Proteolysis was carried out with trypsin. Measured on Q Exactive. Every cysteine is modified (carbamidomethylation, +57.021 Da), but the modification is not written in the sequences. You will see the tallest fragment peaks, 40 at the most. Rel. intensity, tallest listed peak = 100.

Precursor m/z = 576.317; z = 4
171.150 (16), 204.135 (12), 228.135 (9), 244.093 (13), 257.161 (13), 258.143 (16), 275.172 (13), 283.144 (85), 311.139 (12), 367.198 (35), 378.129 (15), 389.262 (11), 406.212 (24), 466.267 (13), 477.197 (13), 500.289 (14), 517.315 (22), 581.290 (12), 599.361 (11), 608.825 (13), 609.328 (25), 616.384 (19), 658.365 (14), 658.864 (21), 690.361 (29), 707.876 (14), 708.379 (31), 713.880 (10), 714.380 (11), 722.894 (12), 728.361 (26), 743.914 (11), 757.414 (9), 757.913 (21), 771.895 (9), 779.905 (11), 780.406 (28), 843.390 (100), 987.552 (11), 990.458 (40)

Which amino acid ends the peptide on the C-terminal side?
K = lysine.

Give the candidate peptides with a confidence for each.
KFIQVQDQVGRDVVNGLMQK
Match probability: 99%

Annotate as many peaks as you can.
275.17 y2; 406.21 y3; 690.36 y6; 608.83 y11++; 658.37 y12++; 779.91 y14++; 517.32 b4; 616.38 b5; 707.88 b12++; 757.41 b13++; 257.16 y2-H2O; 258.14 y2-NH3; 713.88 y13-NH3++; 500.29 b4-NH3; 599.36 b5-NH3; 658.86 y12++ M+1; 714.38 y13-NH3++ M+1
Probable second peptide in the scan: YFDFDVYGK, charge 2, m/z 577.27; its peaks: 204.14 y2; 311.14 b2; 367.20 y3; 466.27 y4; 581.29 y5; 728.36 y6; 843.39 y7; 990.46 y8